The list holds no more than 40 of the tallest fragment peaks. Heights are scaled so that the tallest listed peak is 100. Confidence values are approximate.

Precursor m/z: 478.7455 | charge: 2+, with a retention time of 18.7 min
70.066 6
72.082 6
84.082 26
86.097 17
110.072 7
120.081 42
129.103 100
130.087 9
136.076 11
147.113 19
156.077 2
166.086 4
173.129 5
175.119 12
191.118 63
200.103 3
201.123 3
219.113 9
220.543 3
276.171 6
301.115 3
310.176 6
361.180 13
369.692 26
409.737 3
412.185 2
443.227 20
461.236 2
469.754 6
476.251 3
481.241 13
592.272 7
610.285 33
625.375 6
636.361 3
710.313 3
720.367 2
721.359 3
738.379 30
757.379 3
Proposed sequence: AFKEGNYK - 99%
Chemical formula: C44H65N11O13 | Explained intensity: 82% | Taxon: Homo sapiens | Neutral mass: 955.476 Da | Residues the ladder does not order: G5-N6
Peaks accounted for: 84.082 (immonium K-NH3), 120.081 (immonium F), 129.103 (y1-H2O), 130.087 (y1-NH3), 136.076 (immonium Y), 147.113 (y1), 191.118 (a2), 219.113 (b2), 276.171 (internal FK), 301.115 (internal EGN), 310.176 (y2), 361.180 (y6-NH3++), 369.692 (y6++), 443.227 (y7++), 476.251 (b4), 481.241 (y4), 592.272 (y5-H2O), 610.285 (y5), 720.367 (y6-H2O), 721.359 (y6-NH3), 738.379 (y6)

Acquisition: This sample is of Homo sapiens origin. Recorded for this sample: strain: HEK293; material: cell lysate; extract: GFP-Trap affinity pull-down. The protease here was trypsin. Precursors were fragmented using HCD; instrument: Q Exactive HF-X.